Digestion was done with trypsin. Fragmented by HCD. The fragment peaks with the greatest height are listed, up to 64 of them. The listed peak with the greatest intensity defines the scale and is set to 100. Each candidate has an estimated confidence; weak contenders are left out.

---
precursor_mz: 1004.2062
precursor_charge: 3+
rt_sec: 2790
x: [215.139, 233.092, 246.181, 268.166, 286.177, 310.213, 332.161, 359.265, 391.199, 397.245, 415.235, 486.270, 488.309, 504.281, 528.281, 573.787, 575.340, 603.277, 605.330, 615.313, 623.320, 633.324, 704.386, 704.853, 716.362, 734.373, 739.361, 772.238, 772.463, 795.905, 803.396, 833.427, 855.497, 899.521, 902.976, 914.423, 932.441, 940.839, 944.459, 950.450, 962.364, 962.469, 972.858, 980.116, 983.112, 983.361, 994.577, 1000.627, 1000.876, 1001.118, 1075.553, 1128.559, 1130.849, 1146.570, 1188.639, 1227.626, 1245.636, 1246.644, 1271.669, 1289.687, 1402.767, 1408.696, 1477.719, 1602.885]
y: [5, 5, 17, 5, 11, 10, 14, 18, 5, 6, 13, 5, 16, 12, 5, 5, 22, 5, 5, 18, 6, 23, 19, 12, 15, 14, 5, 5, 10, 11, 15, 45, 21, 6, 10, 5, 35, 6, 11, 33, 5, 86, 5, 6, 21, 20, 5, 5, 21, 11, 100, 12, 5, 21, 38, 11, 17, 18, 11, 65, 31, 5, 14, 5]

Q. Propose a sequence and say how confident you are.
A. ALTFAETSEPVVYSLITLLEEESEIVK
Assignment confidence: 90%

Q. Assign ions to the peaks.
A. internal LT at 215.139 | y(2) at 246.181 | b(3)-H2O at 268.166 | b(3) at 286.177 | y(3) at 359.265 | b(4)-H2O at 415.235 | b(5)-H2O at 486.270 | y(4) at 488.309 | b(5) at 504.281 | y(5) at 575.340 | a(6) at 605.330 | b(6)-H2O at 615.313 | b(6) at 633.324 | y(6) at 704.386 | b(7)-H2O at 716.362 | b(7) at 734.373 | b(8)-H2O at 803.396 | y(7) at 833.427 | b(9)-H2O at 932.441 | y(8)-H2O at 944.459 | b(9) at 950.450 | y(8) at 962.469 | y(9) at 1075.553 | b(11)-H2O at 1128.559 | b(11) at 1146.570 | y(10) at 1188.639 | b(12)-H2O at 1227.626 | b(12) at 1245.636 | b(12) M+1 at 1246.644 | y(11)-H2O at 1271.669 | y(11) at 1289.687 | y(12) at 1402.767 | b(13) at 1408.696 | b(14)-H2O at 1477.719 | y(14) at 1602.885

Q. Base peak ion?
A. You are looking at y(9) at m/z 1075.553, which corresponds to the last 9 residues (LEEESEIVK), charge 1+.